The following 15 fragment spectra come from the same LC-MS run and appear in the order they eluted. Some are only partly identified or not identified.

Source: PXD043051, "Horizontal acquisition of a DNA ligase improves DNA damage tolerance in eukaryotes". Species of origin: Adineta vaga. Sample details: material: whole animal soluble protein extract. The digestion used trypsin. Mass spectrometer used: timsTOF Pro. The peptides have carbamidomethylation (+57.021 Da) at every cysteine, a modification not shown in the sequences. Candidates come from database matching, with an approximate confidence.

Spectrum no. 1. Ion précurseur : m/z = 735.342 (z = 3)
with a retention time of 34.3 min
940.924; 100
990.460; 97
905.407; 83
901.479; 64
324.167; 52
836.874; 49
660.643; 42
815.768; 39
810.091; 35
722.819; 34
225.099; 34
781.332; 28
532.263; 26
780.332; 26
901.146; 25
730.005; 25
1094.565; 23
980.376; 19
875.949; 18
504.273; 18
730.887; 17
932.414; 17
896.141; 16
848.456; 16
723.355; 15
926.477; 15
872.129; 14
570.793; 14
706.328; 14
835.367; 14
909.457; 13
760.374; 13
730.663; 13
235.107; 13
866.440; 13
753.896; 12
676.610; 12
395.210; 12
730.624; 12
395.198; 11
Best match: SHVAHLDSMTCIENYDRR (probable, 90%)
Calculated mass: 2202.9899 Da
Explained intensity: 55%
Fragment ions: 940.924 y15++, 990.460 y16++, 905.407 y14++, 324.167 b3, 836.874 y13++, 660.643 y16+++, 722.819 y11++, 225.099 b2, 532.263 b5, 780.332 y12++, 932.414 y15-NH3++, 723.355 y5, 706.328 y5-NH3, 835.367 y6-NH3, 760.374 b7

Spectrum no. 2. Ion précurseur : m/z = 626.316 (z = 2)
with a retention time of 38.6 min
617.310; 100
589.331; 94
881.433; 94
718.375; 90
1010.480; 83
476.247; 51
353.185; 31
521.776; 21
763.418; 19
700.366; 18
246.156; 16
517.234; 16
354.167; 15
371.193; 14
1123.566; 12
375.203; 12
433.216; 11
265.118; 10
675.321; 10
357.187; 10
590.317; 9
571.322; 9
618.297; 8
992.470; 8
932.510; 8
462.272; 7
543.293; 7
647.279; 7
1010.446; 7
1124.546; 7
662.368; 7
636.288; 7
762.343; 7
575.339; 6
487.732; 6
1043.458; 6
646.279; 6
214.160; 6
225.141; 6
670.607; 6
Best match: QLEYELTEAR (confident, 99%)
Calculated mass: 1250.6143 Da
Explained intensity: 78%
Fragment ions: 617.310 precursor-H2O++, 589.331 y5, 881.433 y7, 718.375 y6, 1010.480 y8, 476.247 y4, 353.185 b3-H2O, 700.366 y6-H2O, 246.156 y2, 517.234 b4-NH3, 354.167 b3-NH3, 371.193 b3, 1123.566 y9, 375.203 y3, 357.187 y3-H2O, 571.322 y5-H2O, 992.470 y8-H2O, 646.279 b5-NH3

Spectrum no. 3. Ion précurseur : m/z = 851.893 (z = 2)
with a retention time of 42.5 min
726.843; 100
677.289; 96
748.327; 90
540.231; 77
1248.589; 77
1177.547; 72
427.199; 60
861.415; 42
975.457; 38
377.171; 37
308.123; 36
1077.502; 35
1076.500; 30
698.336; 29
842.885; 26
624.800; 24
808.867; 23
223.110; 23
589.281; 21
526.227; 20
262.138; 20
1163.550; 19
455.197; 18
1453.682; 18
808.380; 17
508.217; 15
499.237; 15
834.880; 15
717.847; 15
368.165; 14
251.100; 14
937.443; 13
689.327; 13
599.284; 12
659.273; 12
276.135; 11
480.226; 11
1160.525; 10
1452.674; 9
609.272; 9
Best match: SYGFATTNLAHYDDK (confident, 99%)
Calculated mass: 1701.7635 Da
Explained intensity: 91%
Fragment ions: 726.843 y13++, 677.289 y5, 748.327 y6, 540.231 y4, 1248.589 y11, 1177.547 y10, 427.199 a4, 861.415 y7, 975.457 y8, 377.171 y3, 308.123 b3, 1077.502 y9 M+1, 1076.500 y9, 698.336 y12++, 842.885 precursor-H2O++, 624.800 y11++, 223.110 a2, 589.281 y10++, 526.227 b5, 262.138 y2, 1163.550 b11, 455.197 b4, 808.380 y14++, 508.217 b5-H2O, 717.847 y13-H2O++, 251.100 b2, 937.443 b9-H2O, 689.327 y12-H2O++, 659.273 y5-H2O, 276.135 internal GFA, 1160.525 y10-NH3, 1452.674 y13, 609.272 b6-H2O

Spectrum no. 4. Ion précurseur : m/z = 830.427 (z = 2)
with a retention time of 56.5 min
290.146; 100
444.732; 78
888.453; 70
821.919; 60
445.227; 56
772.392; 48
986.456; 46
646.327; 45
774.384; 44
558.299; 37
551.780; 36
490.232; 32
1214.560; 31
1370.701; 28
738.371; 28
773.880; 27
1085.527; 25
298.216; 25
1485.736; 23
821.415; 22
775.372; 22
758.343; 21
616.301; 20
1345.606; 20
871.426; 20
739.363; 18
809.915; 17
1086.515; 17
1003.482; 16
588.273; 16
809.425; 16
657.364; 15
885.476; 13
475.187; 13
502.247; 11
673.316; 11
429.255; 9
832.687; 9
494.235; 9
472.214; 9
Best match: IAIMEVDLERAEDR (confident, 99%)
Calculated mass: 1658.8298 Da
Explained intensity: 86%
Fragment ions: 290.146 y2, 444.732 y7++, 888.453 y7, 821.919 precursor-NH3++, 772.392 b7, 986.456 y8-NH3, 646.327 y5, 774.384 y13++ M+1, 558.299 b5, 551.780 y9++, 490.232 y4, 1214.560 y10-NH3, 1370.701 b12, 738.371 y12++, 773.880 y13++, 1085.527 y9-NH3, 298.216 b3, 1485.736 b13, 821.415 precursor-H2O++, 775.372 y6, 758.343 y6-NH3, 616.301 y10++, 1345.606 y11-NH3, 871.426 y7-NH3, 1003.482 y8, 657.364 b6, 885.476 b8, 475.187 internal MEVD, 502.247 y8++, 673.316 y11-NH3++, 429.255 b4, 472.214 y4-H2O

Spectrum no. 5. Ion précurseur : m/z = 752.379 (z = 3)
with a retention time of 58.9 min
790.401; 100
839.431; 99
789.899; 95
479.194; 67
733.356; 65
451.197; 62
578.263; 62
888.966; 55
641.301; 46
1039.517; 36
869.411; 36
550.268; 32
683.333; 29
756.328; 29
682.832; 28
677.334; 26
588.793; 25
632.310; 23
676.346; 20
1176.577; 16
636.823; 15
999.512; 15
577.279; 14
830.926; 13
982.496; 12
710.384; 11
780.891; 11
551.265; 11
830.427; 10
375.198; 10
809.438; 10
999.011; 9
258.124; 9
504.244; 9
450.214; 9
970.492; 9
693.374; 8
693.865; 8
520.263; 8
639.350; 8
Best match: [-17.0265]-QFGYVVLTTSHGILDHEEAR (confident, 99%)
Calculated mass: 2254.1018 Da
Explained intensity: 89%
Fragment ions: 790.401 y14++ M+1, 839.431 y15++, 789.899 y14++, 479.194 b4, 733.356 y13++, 451.197 a4, 578.263 b5, 888.966 y16++, 641.301 y5, 1039.517 y9, 869.411 y7, 550.268 a5, 683.333 y12++ M+1, 756.328 y6, 682.832 y12++, 677.334 b6, 588.793 y10++, 632.310 y11++, 1176.577 y10, 999.512 y18++ M+1, 830.926 y15-NH3++, 982.496 y8, 780.891 y14-H2O++, 830.427 y15-H2O++, 375.198 y3, 999.011 y18++, 504.244 y4, 970.492 y17++, 520.263 y9++

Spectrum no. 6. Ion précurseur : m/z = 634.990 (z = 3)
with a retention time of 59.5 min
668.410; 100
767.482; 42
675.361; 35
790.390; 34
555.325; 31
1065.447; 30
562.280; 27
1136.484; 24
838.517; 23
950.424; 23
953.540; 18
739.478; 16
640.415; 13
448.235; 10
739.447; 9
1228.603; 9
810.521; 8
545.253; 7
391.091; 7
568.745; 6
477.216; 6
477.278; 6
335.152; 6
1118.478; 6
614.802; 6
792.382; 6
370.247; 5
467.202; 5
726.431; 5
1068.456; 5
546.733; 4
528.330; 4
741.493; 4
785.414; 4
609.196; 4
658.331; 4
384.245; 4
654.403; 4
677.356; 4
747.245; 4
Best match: IRDGLLVGECDLNLCR (confident, 99%)
Calculated mass: 1901.9452 Da
Explained intensity: 73%
Fragment ions: 668.410 b6, 767.482 b7, 675.361 y5, 790.390 y6, 555.325 b5, 562.280 y4, 1136.484 y9, 950.424 y7, 953.540 b9, 640.415 a6, 448.235 y3, 1228.603 b11, 545.253 y4-NH3, 568.745 y9++, 477.278 b9++, 335.152 y2, 1118.478 y9-H2O, 614.802 b11++, 467.202 y7-NH3++, 658.331 y5-NH3, 384.245 b7++

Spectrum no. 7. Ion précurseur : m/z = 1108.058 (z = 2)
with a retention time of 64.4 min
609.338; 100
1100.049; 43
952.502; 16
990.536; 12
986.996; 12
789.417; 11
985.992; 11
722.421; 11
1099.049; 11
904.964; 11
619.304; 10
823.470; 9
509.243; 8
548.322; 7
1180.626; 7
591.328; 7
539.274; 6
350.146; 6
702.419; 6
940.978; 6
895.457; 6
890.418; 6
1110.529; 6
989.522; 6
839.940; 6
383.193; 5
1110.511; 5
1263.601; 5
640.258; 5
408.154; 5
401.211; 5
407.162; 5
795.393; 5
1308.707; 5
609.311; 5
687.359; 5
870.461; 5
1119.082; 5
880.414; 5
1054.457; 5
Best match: LMYENGSIQNIETIPDHIK (probable, 90%)
Calculated mass: 2214.0991 Da
Explained intensity: 47%
Fragment ions: 609.338 y5, 952.502 y8, 985.992 y17++, 722.421 y6, 1099.049 precursor-H2O++, 823.470 y7, 591.328 y5-H2O, 350.146 internal PDH, 895.457 y16-H2O++, 890.418 b8-H2O, 839.940 y15++, 1263.601 b11

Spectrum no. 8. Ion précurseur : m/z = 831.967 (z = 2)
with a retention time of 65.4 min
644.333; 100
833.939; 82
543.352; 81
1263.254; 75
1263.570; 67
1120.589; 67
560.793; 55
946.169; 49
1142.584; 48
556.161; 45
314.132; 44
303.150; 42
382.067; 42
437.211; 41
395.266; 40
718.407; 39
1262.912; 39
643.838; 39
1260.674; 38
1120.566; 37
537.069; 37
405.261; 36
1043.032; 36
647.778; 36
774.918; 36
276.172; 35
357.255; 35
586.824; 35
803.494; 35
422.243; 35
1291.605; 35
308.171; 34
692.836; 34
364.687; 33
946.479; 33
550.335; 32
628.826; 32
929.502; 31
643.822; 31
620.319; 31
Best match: YRIPESLFNPSIVK (possible, 60%); other (possible, 40%)
Fragment ions: 644.333 b11-NH3++, 543.352 y5, 1120.589 b9, 560.793 b9++, 314.132 internal PES, 303.150 b2-NH3, 405.261 a3, 643.822 b11-H2O++

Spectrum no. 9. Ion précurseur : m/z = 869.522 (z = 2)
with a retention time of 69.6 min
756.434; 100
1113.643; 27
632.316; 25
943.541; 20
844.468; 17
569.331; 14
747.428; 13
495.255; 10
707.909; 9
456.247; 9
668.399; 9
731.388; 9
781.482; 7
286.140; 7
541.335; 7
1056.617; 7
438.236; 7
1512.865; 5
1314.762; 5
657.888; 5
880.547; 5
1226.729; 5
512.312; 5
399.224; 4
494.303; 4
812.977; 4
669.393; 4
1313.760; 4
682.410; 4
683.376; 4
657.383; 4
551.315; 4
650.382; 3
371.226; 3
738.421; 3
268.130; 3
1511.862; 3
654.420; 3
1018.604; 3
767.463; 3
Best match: LIPTSLGIVLVHGYQK (confident, 99%)
Calculated mass: 1737.0189 Da
Explained intensity: 87%
Fragment ions: 756.434 y14++, 1113.643 y10, 632.316 y5, 943.541 y8, 844.468 y7, 569.331 internal PTSLGI, 747.428 y14-H2O++, 495.255 y4, 707.909 y13++, 456.247 internal PTSLG, 731.388 y6, 286.140 internal PTS, 1056.617 y9, 438.236 y3, 1512.865 y14 M+1, 1314.762 y12 M+1, 657.888 y12++ M+1, 1226.729 y11, 512.312 b5, 399.224 internal IPTS, 494.303 b5-H2O, 812.977 y15++, 1313.760 y12, 682.410 b7, 657.383 y12++, 371.226 internal SLGI, 268.130 internal PTS-H2O, 1511.862 y14, 654.420 a7

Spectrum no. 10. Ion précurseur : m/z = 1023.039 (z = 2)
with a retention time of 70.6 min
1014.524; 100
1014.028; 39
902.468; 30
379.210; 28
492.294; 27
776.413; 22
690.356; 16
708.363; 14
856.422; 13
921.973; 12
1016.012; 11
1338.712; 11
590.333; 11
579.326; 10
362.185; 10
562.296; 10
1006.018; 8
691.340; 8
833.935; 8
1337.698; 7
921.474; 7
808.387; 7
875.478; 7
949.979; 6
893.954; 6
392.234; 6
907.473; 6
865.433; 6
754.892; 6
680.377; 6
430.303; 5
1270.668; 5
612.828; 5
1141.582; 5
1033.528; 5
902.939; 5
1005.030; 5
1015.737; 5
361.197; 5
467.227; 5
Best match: QLHISEPVEHVWCLLGK (confident, 99%)
Calculated mass: 2044.0564 Da
Explained intensity: 87%
Fragment ions: 1014.524 precursor-NH3++, 1014.028 precursor-H2O++, 902.468 y15++, 379.210 b3, 492.294 b4, 776.413 y6, 690.356 b6-H2O, 708.363 b6, 856.422 b14-NH3++, 921.973 b15++ M+1, 1338.712 y11 M+1, 590.333 y5, 579.326 b5, 362.185 b3-NH3, 562.296 b5-NH3, 691.340 b6-NH3, 833.935 y14++, 1337.698 y11, 921.474 b15++, 808.387 b13++, 875.478 y7, 949.979 b16++, 893.954 y15-NH3++, 680.377 a6, 430.303 y4, 1141.582 y9, 1033.528 b9, 361.197 b3-H2O, 467.227 internal HISE

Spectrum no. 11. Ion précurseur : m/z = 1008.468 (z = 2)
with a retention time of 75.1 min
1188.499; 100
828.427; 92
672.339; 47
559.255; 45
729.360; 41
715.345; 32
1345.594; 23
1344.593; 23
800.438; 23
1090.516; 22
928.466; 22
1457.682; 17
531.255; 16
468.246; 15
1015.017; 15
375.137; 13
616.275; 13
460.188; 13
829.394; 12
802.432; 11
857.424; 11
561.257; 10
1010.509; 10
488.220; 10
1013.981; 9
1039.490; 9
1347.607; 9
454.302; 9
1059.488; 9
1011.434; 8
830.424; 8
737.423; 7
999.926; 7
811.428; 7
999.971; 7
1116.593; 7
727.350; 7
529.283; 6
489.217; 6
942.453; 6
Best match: AIDCVIGVPCFYTDTER (probable, 90%)
Calculated mass: 2014.9128 Da
Explained intensity: 57%
Fragment ions: 1188.499 y9, 828.427 b8, 672.339 b6, 559.255 b5, 729.360 b7, 1345.594 y11 M+1, 1344.593 y11, 800.438 a8, 1457.682 y12, 460.188 b4, 488.220 internal IDCV

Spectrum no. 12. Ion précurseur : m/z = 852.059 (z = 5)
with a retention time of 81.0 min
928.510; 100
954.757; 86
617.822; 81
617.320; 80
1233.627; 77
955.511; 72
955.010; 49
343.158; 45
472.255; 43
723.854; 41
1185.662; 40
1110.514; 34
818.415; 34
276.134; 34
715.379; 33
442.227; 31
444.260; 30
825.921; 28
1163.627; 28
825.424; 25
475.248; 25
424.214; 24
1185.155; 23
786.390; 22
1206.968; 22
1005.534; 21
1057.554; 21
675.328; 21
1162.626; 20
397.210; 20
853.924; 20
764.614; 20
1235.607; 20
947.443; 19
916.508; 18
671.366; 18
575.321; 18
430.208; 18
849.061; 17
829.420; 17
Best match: QVDVPTMSGNMGILAHHVPILGVLKPGVVSVYENEGNTKR (possible, 60%); other (possible, 40%)
Fragment ions: 343.158 b3, 1185.662 y22++ M+1, 1110.514 y9, 818.415 y7, 442.227 b4, 424.214 b4-H2O, 1185.155 y22++, 1162.626 y33+++, 947.443 y8, 575.321 y5

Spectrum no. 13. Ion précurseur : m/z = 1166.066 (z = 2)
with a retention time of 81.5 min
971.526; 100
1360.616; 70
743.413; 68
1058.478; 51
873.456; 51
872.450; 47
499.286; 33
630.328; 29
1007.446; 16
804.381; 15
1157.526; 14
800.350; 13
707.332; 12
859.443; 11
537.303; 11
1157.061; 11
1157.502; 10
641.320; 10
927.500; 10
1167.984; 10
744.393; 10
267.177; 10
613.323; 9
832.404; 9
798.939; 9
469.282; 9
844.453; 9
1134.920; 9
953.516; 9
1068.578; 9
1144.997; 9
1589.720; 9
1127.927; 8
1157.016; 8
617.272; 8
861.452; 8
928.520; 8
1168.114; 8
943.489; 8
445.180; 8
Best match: SALQVMIEVPQQANDMMNVGR (probable, 90%)
Calculated mass: 2330.1181 Da
Explained intensity: 59%
Fragment ions: 971.526 b9, 1360.616 y12, 743.413 b7, 873.456 b8 M+1, 872.450 b8, 499.286 b5, 630.328 b6, 1007.446 y9, 707.332 y6, 1157.061 precursor-H2O++, 953.516 b9-H2O, 1068.578 b10

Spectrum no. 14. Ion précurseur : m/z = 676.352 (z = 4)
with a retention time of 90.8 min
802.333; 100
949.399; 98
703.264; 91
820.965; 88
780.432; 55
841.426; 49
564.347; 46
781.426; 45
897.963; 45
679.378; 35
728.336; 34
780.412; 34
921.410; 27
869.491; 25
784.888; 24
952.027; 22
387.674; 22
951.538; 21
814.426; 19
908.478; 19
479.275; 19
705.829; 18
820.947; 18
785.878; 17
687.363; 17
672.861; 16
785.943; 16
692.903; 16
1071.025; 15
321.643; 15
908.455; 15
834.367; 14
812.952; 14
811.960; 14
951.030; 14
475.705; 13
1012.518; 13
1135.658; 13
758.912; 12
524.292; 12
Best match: DSNRDDVFIAANHLLIQTDYLLR (confident, 99%)
Calculated mass: 2701.3824 Da
Explained intensity: 66%
Fragment ions: 802.333 b7, 949.399 b8, 703.264 b6, 820.965 y14++, 780.432 y6, 841.426 b15++, 564.347 y4, 897.963 b16++, 679.378 y5, 728.336 b13++, 921.410 a8, 784.888 b14++, 951.538 y16++ M+1, 908.478 y7, 692.903 y11++, 811.960 y14-H2O++, 951.030 y16++, 1012.518 b18++

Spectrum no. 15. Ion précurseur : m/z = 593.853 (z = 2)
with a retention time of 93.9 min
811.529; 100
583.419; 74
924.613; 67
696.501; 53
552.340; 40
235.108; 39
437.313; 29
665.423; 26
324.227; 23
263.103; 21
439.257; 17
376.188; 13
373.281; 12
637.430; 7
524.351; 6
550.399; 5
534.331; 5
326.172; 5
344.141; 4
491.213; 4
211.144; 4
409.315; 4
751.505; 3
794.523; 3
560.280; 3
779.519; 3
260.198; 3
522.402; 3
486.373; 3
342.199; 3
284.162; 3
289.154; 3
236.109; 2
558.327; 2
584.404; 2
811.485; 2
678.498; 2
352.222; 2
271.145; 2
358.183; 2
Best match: DFIDIPILIK (probable, 90%)
Calculated mass: 1185.7009 Da
Explained intensity: 77%
Fragment ions: 811.529 y7, 583.419 y5, 924.613 y8, 696.501 y6, 235.108 a2, 437.313 internal IPIL, 324.227 internal IPI, 263.103 b2, 439.257 internal IDIP, 376.188 b3, 373.281 y3, 326.172 internal DIP, 491.213 b4, 211.144 internal IP, 260.198 y2, 486.373 y4